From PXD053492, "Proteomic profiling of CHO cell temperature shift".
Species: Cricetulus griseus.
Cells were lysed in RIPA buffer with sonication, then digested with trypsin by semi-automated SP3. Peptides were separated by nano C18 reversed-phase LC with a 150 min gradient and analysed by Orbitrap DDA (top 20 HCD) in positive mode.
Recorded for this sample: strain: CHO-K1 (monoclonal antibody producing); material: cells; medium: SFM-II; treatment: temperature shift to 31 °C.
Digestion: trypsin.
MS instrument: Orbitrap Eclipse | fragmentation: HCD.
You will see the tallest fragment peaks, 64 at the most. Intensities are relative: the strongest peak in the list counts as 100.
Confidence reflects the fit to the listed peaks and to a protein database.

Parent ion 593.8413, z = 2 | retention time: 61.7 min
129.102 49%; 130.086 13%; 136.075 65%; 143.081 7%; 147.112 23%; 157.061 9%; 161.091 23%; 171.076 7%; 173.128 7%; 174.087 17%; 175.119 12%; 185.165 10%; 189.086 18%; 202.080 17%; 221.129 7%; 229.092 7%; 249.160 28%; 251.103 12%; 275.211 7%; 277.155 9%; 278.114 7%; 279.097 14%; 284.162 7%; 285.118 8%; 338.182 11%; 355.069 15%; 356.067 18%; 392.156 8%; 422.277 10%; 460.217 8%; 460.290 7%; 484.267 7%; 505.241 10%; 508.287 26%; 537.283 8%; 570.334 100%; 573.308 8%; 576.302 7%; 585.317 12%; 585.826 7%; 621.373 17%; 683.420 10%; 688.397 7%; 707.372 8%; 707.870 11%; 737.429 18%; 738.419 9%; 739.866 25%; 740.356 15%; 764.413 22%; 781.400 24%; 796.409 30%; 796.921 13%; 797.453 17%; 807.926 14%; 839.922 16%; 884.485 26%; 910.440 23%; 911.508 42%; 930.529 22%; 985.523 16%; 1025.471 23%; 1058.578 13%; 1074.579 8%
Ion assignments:
  175.12 y1
  460.29 y4
  688.40 y6
  781.40 b7-NH3
  911.51 b8
  930.53 y8
  1058.58 y9
Leading candidate: KQELLDALTR
Conf.: 0.90
Monoisotopic mass: 1185.6717 Da; Intensity explained: 12%; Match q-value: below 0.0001; Observed mass: 1185.668 Da; Order not fixed by the main ion series: E3-L4, L5-D6, A7-L8
Likely interfering peptide: YDEC[+57.0215]LAVYR (2+), giving b2 279.10, y2 338.18, y4 508.29, y5 621.37, y7 910.44, y8 1025.47